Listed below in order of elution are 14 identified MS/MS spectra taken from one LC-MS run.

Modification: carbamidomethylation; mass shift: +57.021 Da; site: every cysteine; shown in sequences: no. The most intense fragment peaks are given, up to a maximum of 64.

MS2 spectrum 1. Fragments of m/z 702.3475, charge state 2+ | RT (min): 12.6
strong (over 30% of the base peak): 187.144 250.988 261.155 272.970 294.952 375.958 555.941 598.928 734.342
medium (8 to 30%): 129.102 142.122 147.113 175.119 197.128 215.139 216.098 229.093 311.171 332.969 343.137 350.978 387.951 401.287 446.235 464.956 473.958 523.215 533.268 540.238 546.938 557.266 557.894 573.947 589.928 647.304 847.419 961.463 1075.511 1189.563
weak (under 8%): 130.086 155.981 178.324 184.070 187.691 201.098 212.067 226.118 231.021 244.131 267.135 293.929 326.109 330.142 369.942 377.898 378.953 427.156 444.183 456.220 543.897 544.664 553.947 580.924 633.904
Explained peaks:
- 147.113: y1 +K
- 261.155: y2 +N
- 446.235: y4 +GQ
- 533.268: y5 +S
- 647.304: y6 +N
- 734.342: y7 +S
- 847.419: y8 +L
- 961.463: y9 +N
- 1075.511: y10 +N
- 1189.563: y11 +N
- 215.139: b2 +IT
- 557.266: b5 +NNN
- 129.102: y1-H2O
- 130.086: y1-NH3
- 244.131: y2-NH3
- 197.128: b2-H2O
- 311.171: b3-H2O
- 540.238: b5-NH3
- 187.144: a2
- 330.142: int(TNN)
- 343.137: int(NNN)
- 444.183: int(TNNN)
- 456.220: int(NNNL)
Best match: ITNNNLSNSGQNK
Match confidence: confident
Modifications: none; Chemical formula: C55H94N20O23; Calculated monoisotopic mass: 1402.6801 Da; Cleavages seen: 10 of 12

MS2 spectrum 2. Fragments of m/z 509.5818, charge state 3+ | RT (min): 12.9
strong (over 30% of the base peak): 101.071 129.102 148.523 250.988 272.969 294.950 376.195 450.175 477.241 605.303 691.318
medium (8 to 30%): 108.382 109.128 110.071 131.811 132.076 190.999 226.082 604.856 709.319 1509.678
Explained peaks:
- 376.195: y3 +SNR
- 477.241: y4 +T
- 605.303: y5 +Q
- 709.319: b6
- 450.175: b4-H2O
- 226.082: b4-NH3++
- 691.318: b6-H2O
- 101.071: imm(Q)
- 110.071: imm(H)
Best match: ESNHLQVNQTSNR
Match confidence: probable
Modifications: none; Chemical formula: C60H99N23O24; Calculated monoisotopic mass: 1525.7233 Da; Cleavages seen: 4 of 12

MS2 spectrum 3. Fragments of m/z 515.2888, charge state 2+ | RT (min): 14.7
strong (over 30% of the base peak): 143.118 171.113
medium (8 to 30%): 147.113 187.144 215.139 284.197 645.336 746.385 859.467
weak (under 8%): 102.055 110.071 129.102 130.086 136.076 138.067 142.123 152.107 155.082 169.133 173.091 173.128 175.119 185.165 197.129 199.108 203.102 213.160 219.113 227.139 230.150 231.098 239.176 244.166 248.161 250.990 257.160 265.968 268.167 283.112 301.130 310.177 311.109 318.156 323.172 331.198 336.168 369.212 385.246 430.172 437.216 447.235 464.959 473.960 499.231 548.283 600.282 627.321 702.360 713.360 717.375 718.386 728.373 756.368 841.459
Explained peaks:
- 147.113: y1 +K
- 310.177: y2 +Y
- 447.235: y3 +H
- 548.283: y4 +T
- 645.336: y5 +P
- 323.172: y5++
- 746.385: y6 +T
- 859.467: y7 +L
- 171.113: b2 +AV
- 284.197: b3 +L
- 385.246: b4 +T
- 129.102: y1-H2O
- 130.086: y1-NH3
- 627.321: y5-H2O
- 728.373: y6-H2O
- 841.459: y7-H2O
- 143.118: a2
- 185.165: int(VL-CO)
- 187.144: int(LT-CO)
- 197.129: int(LT-H2O)
- 199.108: int(TP)
- 213.160: int(VL)
- 215.139: int(LT)
- 301.130: int(HY)
- 318.156: int(PTH-H2O)
- 336.168: int(PTH)
- 437.216: int(TPTH)
- 499.231: int(PTHY)
- 110.071: imm(H)
- 136.076: imm(Y)
Best match: AVLTPTHYK
Match confidence: confident
Modifications: none; Chemical formula: C48H76N12O13; Calculated monoisotopic mass: 1028.5655 Da; Cleavages seen: 7 of 8

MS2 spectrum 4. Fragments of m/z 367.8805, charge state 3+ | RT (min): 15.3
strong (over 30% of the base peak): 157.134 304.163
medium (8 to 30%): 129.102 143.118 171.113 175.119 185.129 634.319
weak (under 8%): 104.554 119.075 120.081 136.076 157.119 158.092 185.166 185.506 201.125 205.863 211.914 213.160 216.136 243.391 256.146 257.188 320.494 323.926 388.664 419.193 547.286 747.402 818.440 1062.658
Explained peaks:
- 175.119: y1 +R
- 304.163: y2 +E
- 419.193: y3 +D
- 547.286: y4 +K
- 634.319: y5 +S
- 747.402: y6 +L
- 818.440: y7 +A
- 185.129: b2 +AI
- 158.092: y1-NH3
- 157.134: a2
- 143.118: int(VA-CO)
- 171.113: int(VA)
- 185.166: int(IV-CO)
- 201.125: int(LS)
- 213.160: int(IV)
- 216.136: int(SK)
Best match: AIVALSKDER
Match confidence: confident
Modifications: none; Chemical formula: C47H84N14O16; Calculated monoisotopic mass: 1100.6190 Da; Cleavages seen: 8 of 9

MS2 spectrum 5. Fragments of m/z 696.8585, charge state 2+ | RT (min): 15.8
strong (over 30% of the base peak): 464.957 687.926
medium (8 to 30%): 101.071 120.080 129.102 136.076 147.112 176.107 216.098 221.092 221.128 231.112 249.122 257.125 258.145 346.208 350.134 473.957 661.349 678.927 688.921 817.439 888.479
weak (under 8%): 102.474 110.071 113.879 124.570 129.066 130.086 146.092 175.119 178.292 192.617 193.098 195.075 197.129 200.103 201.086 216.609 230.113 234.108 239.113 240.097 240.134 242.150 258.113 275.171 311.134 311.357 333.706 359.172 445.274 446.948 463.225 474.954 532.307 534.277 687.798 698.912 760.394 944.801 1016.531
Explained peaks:
- 147.112: y1 +K
- 275.171: y2 +Q
- 346.208: y3 +A
- 445.274: y4 +V
- 532.307: y5 +S
- 661.349: y6 +E
- 817.439: y8 +GV
- 888.479: y9 +A
- 1016.531: y10 +Q
- 249.122: b2 +FT
- 129.102: y1-H2O
- 130.086: y1-NH3
- 258.145: y2-NH3
- 231.112: b2-H2O
- 359.172: b3-H2O
- 221.128: a2
- 257.125: int(QAG)
- 101.071: imm(Q)
- 120.080: imm(F)
Best match: FTQQAGVESVAQK
Match confidence: confident
Modifications: none; Chemical formula: C60H97N17O21; Calculated monoisotopic mass: 1391.7045 Da; Cleavages seen: 10 of 12

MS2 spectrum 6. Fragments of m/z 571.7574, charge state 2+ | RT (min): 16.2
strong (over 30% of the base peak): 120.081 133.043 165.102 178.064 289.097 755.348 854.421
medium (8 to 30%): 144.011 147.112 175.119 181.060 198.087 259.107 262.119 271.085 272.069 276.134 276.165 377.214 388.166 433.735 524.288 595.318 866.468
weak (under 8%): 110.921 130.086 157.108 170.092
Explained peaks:
- 175.119: y1 +R
- 276.165: y2 +T
- 377.214: y3 +T
- 524.288: y4 +F
- 595.318: y5 +A
- 755.348: y6 +C
- 854.421: y7 +V
- 289.097: b2 +CQ
- 388.166: b3 +V
- 157.108: y1-H2O
- 271.085: b2-H2O
- 272.069: b2-NH3
- 133.043: a1
- 120.081: imm(F)
Best match: CQVCAFTTR
Match confidence: confident
Modifications: only the fixed ones; Chemical formula: C46H75N15O15S2; Calculated monoisotopic mass: 1141.5008 Da; Cleavages seen: 7 of 8

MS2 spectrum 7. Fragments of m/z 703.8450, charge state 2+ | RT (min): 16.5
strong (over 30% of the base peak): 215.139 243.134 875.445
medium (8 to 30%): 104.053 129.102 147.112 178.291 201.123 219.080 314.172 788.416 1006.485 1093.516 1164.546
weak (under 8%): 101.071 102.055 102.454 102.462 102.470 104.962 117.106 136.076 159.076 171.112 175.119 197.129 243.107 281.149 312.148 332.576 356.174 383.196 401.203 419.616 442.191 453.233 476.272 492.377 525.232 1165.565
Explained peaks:
- 147.112: y1 +K
- 476.272: y4 +ETV
- 788.416: y7 +PSQ
- 875.445: y8 +S
- 1006.485: y9 +M
- 1093.516: y10 +S
- 1164.546: y11 +A
- 243.134: b2 +LE
- 314.172: b3 +A
- 401.203: b4 +S
- 129.102: y1-H2O
- 383.196: b4-H2O
- 215.139: a2
- 159.076: int(AS)
- 201.123: int(TV)
- 219.080: int(SM)
- 442.191: int(PSQE)
- 101.071: imm(Q)
- 102.055: imm(E)
- 104.053: imm(M)
Best match: LEASMSPSQETVK
Match confidence: confident
Modifications: none; Chemical formula: C58H99N15O23S; Calculated monoisotopic mass: 1405.6759 Da; Cleavages seen: 7 of 12

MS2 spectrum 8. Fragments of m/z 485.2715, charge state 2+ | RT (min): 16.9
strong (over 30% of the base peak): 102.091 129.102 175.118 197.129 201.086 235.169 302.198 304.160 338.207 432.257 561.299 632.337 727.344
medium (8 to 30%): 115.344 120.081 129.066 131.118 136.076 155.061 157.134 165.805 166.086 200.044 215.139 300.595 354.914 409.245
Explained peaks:
- 175.118: y1 +R
- 304.160: y2 +E
- 432.257: y3 +K
- 561.299: y4 +E
- 632.337: y5 +A
- 338.207: b3 +[Gln->pyro-Glu]-QLL
- 409.245: b4 +A
- 197.129: a2
- 201.086: int(AE)
Best match: [Gln->pyro-Glu]-QLLAEKER
Match confidence: confident
Modifications: cyclisation to pyroglutamate on the N-terminus; Chemical formula: C42H72N12O14; Calculated monoisotopic mass: 968.5291 Da; Cleavages seen: 5 of 7

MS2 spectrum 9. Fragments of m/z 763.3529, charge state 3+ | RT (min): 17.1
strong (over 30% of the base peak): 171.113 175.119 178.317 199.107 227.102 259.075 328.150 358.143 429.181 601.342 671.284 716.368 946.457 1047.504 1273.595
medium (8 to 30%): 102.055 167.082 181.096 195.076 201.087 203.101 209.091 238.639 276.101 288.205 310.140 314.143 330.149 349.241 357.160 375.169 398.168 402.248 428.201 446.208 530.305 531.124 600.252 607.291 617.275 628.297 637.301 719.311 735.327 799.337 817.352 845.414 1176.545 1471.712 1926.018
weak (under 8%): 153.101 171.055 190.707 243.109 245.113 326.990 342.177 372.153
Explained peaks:
- 175.119: y1 +R
- 288.205: y2 +I
- 402.248: y3 +N
- 530.305: y4 +Q
- 601.342: y5 +A
- 716.368: y6 +D
- 845.414: y7 +E
- 946.457: y8 +T
- 1047.504: y9 +T
- 1176.545: y10 +E
- 1273.595: y11 +P
- 637.301: y11++
- 1471.712: y13 +PT
- 276.101: b2 +QM[Oxidation]
- 375.169: b3 +V
- 446.208: b4 +A
- 617.275: b6 +GN
- 817.352: b8 +AE
- 628.297: y11-H2O++
- 259.075: b2-NH3
- 357.160: b3-H2O
- 358.143: b3-NH3
- 428.201: b4-H2O
- 429.181: b4-NH3
- 600.252: b6-NH3
- 671.284: b7-NH3
- 799.337: b8-H2O
- 171.113: int(VA)
- 181.096: int(PT-H2O)
- 199.107: int(PT)
- 201.087: int(AE)
- 203.101: int(TT)
- 209.091: int(EP-H2O)
- 227.102: int(EP)
- 243.109: int(QN)
- 310.140: int(EPT-H2O)
- 328.150: int(EPT)
- 342.177: int(VAGN)
- 372.153: int(GNAE)
- 102.055: imm(E)
Best match: QM[Oxidation]VAGNAEPTPETTEDAQNIR
Match confidence: confident
Modifications: oxidation on M2; Chemical formula: C92H150N28O38S; Calculated monoisotopic mass: 2287.0387 Da; Cleavages seen: 16 of 20

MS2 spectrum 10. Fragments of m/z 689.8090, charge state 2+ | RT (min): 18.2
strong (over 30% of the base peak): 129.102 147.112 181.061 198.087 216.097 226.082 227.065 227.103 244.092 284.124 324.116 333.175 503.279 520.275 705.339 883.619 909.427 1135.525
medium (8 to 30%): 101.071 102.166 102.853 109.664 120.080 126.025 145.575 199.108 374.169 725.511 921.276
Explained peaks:
- 147.112: y1 +K
- 333.175: y3 +GE
- 503.279: y5 +GL
- 705.339: y7 +SD
- 909.427: y9 +GF
- 1135.525: y11 +PE
- 244.092: b2 +QD
- 129.102: y1-H2O
- 226.082: b2-H2O
- 227.065: b2-NH3
- 324.116: b3-NH3
- 101.071: a1
- 216.097: a2
- 199.108: int(PE-CO)
- 227.103: int(PE)
- 284.124: int(PEG)
- 120.080: imm(F)
Best match: QDPEGFSDGLGEK
Match confidence: confident
Modifications: none; Chemical formula: C58H87N15O24; Calculated monoisotopic mass: 1377.6048 Da; Cleavages seen: 6 of 12

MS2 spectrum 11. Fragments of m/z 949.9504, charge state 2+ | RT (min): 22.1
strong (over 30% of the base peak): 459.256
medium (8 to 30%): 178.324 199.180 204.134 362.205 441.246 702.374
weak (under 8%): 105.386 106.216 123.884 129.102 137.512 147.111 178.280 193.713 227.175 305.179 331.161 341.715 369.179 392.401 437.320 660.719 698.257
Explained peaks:
- 147.111: y1 +K
- 204.134: y2 +G
- 305.179: y3 +T
- 362.205: y4 +G
- 459.256: y5 +P
- 702.374: y8 +SGV
- 227.175: b2 +LL
- 129.102: y1-H2O
- 441.246: y5-H2O
- 199.180: a2
Best match: LLDGTGGCM[Oxidation]YISGVPGTGK
Match confidence: probable
Modifications: oxidation on M9; Chemical formula: C80H131N21O28S2; Calculated monoisotopic mass: 1897.8914 Da; Cleavages seen: 7 of 18

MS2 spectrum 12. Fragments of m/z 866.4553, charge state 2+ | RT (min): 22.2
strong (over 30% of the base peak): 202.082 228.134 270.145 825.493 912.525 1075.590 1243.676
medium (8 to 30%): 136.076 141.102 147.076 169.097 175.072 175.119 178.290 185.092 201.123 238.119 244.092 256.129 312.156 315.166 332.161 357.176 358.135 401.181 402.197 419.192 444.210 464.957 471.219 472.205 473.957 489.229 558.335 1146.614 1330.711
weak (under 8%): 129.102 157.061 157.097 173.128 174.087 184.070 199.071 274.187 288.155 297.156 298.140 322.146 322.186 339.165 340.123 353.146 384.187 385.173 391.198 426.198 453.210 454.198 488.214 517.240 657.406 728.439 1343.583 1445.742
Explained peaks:
- 175.119: y1 +R
- 274.187: y2 +V
- 558.335: y5 +GNI
- 657.406: y6 +V
- 728.439: y7 +A
- 825.493: y8 +P
- 912.525: y9 +S
- 1075.590: y10 +Y
- 1243.676: y12 +PA
- 1330.711: y13 +S
- 175.072: b2 +SS
- 288.155: b3 +L
- 402.197: b4 +N
- 489.229: b5 +S
- 157.061: b2-H2O
- 270.145: b3-H2O
- 384.187: b4-H2O
- 385.173: b4-NH3
- 471.219: b5-H2O
- 472.205: b5-NH3
- 147.076: a2
- 129.102: int(VG-CO)
- 141.102: int(PA-CO)
- 157.097: int(VG)
- 169.097: int(PA)
- 173.128: int(SL-CO)
- 174.087: int(NS-CO)
- 184.070: int(NS-H2O)
- 185.092: int(SP)
- 201.123: int(SL)
- 202.082: int(NS)
- 228.134: int(LN)
- 238.119: int(SPA-H2O)
- 256.129: int(SPA)
- 297.156: int(SLN-H2O)
- 315.166: int(SLN)
- 332.161: int(PAY)
- 419.192: int(SPAY)
- 136.076: imm(Y)
Best match: SSLNSPAYSPAVGNIVR
Match confidence: confident
Modifications: none; Chemical formula: C75H122N22O25; Calculated monoisotopic mass: 1730.8951 Da; Cleavages seen: 12 of 16

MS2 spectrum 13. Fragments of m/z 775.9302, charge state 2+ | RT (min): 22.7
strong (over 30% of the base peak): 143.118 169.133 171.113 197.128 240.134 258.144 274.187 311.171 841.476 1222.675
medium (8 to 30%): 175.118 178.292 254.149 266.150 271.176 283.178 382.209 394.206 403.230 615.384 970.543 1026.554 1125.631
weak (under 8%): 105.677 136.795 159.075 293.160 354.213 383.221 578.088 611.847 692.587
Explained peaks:
- 175.118: y1 +R
- 274.187: y2 +V
- 403.230: y3 +E
- 615.384: y5 +LV
- 841.476: y7 +PE
- 1026.554: y9 +GQ
- 1125.631: y10 +V
- 1222.675: y11 +P
- 611.847: y11++
- 171.113: b2 +GI
- 258.144: b3 +S
- 240.134: b3-H2O
- 311.171: b4-H2O
- 143.118: a2
- 159.075: int(SA)
- 169.133: int(PV-CO)
- 197.128: int(PV)
- 254.149: int(PVG)
- 382.209: int(PVGQ)
Best match: GISAPVGQPELVEVR
Match confidence: confident
Modifications: none; Chemical formula: C68H115N19O22; Calculated monoisotopic mass: 1549.8464 Da; Cleavages seen: 10 of 14

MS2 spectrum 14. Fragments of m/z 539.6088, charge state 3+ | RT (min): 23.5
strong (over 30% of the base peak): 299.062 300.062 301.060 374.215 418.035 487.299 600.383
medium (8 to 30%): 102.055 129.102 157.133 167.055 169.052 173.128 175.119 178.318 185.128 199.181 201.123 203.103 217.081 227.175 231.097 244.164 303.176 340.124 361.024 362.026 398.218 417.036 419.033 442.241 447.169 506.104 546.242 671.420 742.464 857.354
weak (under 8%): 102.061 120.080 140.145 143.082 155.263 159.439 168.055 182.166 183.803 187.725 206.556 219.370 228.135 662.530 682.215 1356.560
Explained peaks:
- 175.119: y1 +R
- 303.176: y2 +Q
- 374.215: y3 +A
- 487.299: y4 +I
- 600.383: y5 +I
- 671.420: y6 +A
- 742.464: y7 +A
- 231.097: b2 +TE
- 447.169: b4 +SE
- 546.242: b5 +V
- 857.354: b8-H2O
- 203.103: a2
- 102.055: imm(E)
Best match: TESEVEEAAAIIAQR
Match confidence: confident
Modifications: none; Chemical formula: C67H113N19O27; Calculated monoisotopic mass: 1615.8053 Da; Cleavages seen: 10 of 14

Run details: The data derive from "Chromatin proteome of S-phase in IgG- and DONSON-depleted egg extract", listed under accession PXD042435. The specimen is from Xenopus laevis. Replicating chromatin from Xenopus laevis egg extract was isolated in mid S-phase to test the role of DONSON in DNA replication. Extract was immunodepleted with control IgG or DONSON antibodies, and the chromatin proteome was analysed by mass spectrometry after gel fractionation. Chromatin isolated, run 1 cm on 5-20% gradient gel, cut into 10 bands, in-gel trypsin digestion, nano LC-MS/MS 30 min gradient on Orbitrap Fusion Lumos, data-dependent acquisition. Recorded for this sample: material: egg extract replicating chromatin; fraction: band 06. Digestion: trypsin. Data were collected on Orbitrap Fusion Lumos.